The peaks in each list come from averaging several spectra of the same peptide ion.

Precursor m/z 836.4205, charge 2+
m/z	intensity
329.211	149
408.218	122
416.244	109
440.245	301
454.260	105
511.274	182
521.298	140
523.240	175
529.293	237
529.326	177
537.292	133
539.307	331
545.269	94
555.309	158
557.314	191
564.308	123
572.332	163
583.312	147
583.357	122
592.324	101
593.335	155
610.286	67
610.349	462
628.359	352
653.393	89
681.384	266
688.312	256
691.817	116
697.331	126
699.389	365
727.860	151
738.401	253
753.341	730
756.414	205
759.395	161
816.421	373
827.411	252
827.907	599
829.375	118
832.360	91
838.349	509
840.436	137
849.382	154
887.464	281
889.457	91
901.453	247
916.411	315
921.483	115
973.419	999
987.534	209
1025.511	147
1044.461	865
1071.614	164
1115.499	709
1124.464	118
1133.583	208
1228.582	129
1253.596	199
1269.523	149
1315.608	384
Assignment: VGTVSLAAGYGSDGVYR
Match confidence: fairly high
Modifications: none
Molecular formula: C73H114N20O25
Theoretical neutral mass: 1670.8264 Da
Share of listed intensity explained: 54%
Residues the ladder does not order: V1-V4, G11-R17
Fragment assignments: a6 = 529.33, b6-H2O = 539.31, b6 = 557.31, b7-H2O = 610.35, b7 = 628.36, b8-H2O = 681.38, b8 = 699.39, b9-H2O = 738.40, y7 = 753.34, b9 = 756.41, precursor-H2O 2+ = 827.41, precursor-NH3 2+ = 827.91, b10-H2O = 901.45, y8 = 916.41, y9 = 973.42, y10 = 1044.46, y11 = 1115.50, y12 = 1228.58, y13 = 1315.61

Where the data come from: The sample originates from Zea mays. Method used for fragmentation: CID.